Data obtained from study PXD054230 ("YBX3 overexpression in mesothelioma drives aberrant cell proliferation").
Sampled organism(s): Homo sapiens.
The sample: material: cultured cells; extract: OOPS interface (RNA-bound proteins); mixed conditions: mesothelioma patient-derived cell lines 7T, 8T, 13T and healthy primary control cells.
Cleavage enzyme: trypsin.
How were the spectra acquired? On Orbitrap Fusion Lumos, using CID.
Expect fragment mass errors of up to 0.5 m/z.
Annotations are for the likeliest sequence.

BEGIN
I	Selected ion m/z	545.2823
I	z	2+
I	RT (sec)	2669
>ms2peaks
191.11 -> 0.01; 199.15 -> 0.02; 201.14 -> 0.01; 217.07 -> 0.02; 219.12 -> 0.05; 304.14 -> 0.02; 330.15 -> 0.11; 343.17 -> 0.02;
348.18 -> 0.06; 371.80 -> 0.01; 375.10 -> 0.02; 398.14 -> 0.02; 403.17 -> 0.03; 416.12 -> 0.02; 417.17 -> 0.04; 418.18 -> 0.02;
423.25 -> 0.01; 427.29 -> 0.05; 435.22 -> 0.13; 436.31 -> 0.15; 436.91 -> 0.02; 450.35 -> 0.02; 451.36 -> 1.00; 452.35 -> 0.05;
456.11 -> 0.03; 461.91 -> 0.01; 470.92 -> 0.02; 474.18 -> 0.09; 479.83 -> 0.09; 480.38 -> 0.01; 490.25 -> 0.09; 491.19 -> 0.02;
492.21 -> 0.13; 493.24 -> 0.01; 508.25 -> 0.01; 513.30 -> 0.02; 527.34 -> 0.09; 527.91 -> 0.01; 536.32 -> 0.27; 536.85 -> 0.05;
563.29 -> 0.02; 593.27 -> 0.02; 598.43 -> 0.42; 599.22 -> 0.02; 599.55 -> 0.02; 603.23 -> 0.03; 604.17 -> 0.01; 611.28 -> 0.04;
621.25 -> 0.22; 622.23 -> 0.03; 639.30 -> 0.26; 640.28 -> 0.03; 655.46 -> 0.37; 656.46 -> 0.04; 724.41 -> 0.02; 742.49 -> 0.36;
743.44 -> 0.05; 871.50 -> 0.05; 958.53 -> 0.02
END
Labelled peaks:
- b2, 219.12
- b3-18, 330.15
- b3, 348.18
- b4-18, 417.17
- y5-18^2+, 427.29
- b4, 435.22
- y5^2+, 436.31
- y1, 451.36
- y1 13C, 452.35
- y6-18^2+, 470.92
- b5-18, 474.18
- y6^2+, 479.83
- b5, 492.21
- b5 13C, 493.24
- p-18^2+, 536.32
- y2, 598.43
- a6, 611.28
- b6-18, 621.25
- b6-18 13C, 622.23
- b6, 639.30
- b6 13C, 640.28
- y3, 655.46
- y3 13C, 656.46
- y4, 742.49
- y4 13C, 743.44
- y5, 871.50
Hits:
* MSESGFK[+304.2071]	confident
Monoisotopic mass: 1088.5497 Da | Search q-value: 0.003 | From protein: Fibronectin (FN1, P02751) | Taxon: Homo sapiens | Order taken from the database: none